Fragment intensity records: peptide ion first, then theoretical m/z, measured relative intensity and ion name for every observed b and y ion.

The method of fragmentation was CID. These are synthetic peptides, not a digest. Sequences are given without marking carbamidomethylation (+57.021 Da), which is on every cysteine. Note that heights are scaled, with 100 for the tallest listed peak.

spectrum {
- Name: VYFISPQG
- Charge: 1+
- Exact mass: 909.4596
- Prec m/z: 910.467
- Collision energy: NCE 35
mz: 301.1506, h: 100.0, ann: y3
mz: 388.1827, h: 54.0, ann: y4
mz: 410.2074, h: 8.0, ann: b3
mz: 501.2667, h: 16.0, ann: y5
mz: 523.2915, h: 6.0, ann: b4
mz: 610.3235, h: 47.0, ann: b5
mz: 648.3351, h: 31.0, ann: y6
mz: 707.3763, h: 11.0, ann: b6
mz: 811.3985, h: 2.0, ann: y7
mz: 835.4349, h: 32.0, ann: b7
}

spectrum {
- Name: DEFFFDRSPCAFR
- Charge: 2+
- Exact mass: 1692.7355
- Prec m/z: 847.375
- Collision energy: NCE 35
mz: 245.0768, h: 1.0, ann: b2
mz: 392.1452, h: 4.0, ann: b3
mz: 393.2245, h: 2.0, ann: y3
mz: 447.2242, h: 35.0, ann: y7^2
mz: 539.2136, h: 2.0, ann: b4
mz: 553.2551, h: 2.0, ann: y4
mz: 578.2719, h: 2.0, ann: y9^2
mz: 650.3079, h: 11.0, ann: y5
mz: 651.8060, h: 6.0, ann: y10^2
mz: 686.2820, h: 1.0, ann: b5
mz: 725.3403, h: 53.0, ann: y11^2
mz: 737.3399, h: 14.0, ann: y6
mz: 789.8616, h: 100.0, ann: y12^2
mz: 801.3090, h: 5.0, ann: b6
mz: 893.4410, h: 3.0, ann: y7
mz: 957.4101, h: 5.0, ann: b7
mz: 1044.4421, h: 4.0, ann: b8
mz: 1301.5255, h: 1.0, ann: b10
mz: 1372.5626, h: 3.0, ann: b11
mz: 1519.6311, h: 4.0, ann: b12
}

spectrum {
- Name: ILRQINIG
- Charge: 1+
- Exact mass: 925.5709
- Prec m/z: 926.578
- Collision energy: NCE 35
mz: 383.2765, h: 51.8, ann: b3
mz: 511.3351, h: 17.9, ann: b4
mz: 624.4191, h: 21.4, ann: b5
mz: 700.4100, h: 37.5, ann: y6
mz: 738.4621, h: 100.0, ann: b6
mz: 813.4941, h: 23.2, ann: y7
mz: 851.5461, h: 96.4, ann: b7
}

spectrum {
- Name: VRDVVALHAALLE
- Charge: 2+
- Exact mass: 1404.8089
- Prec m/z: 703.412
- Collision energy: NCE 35
mz: 256.1768, h: 1.0, ann: b2
mz: 261.1445, h: 1.0, ann: y2
mz: 371.2037, h: 1.0, ann: b3
mz: 445.7640, h: 13.0, ann: b8^2
mz: 470.2722, h: 1.0, ann: b4
mz: 481.2825, h: 36.0, ann: b9^2
mz: 516.8011, h: 100.0, ann: b10^2
mz: 569.3406, h: 5.0, ann: b5
mz: 573.3431, h: 100.0, ann: b11^2
mz: 629.8851, h: 52.0, ann: b12^2
mz: 640.3777, h: 4.0, ann: b6
mz: 653.3617, h: 7.0, ann: y6
mz: 753.4617, h: 16.0, ann: b7
mz: 766.4457, h: 2.0, ann: y7
mz: 837.4828, h: 2.0, ann: y8
mz: 890.5207, h: 10.0, ann: b8
mz: 961.5578, h: 6.0, ann: b9
mz: 1032.5948, h: 4.0, ann: b10
mz: 1145.6790, h: 2.0, ann: b11
}